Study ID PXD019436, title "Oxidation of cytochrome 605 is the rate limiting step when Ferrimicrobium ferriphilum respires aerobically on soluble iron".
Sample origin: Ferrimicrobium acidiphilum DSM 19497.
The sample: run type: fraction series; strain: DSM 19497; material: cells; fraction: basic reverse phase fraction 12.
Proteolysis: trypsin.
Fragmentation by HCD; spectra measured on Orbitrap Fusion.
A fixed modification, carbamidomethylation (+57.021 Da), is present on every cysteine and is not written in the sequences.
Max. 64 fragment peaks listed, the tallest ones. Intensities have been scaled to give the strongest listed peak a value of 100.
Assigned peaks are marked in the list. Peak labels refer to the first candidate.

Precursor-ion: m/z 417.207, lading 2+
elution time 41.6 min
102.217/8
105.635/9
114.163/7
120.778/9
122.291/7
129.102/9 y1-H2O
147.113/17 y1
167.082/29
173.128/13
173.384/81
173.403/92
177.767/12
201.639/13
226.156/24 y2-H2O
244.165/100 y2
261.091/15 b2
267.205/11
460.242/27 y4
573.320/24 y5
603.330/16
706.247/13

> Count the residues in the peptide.
Residues: 7.

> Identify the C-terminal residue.
It is lysine (K).

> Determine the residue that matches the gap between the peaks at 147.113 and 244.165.
Observed difference: 97.052. Matching residue: proline (P). Residue mass: 97.053.

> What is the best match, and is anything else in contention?
EMLTDPK
Assignment confidence: 99%
Close rivals: nothing close

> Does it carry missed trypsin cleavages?
No.

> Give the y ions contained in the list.
y1, y2, y4 and y5.

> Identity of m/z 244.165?
mz=244.165; ion=y2; description=the last 2 residues (PK), charge 1+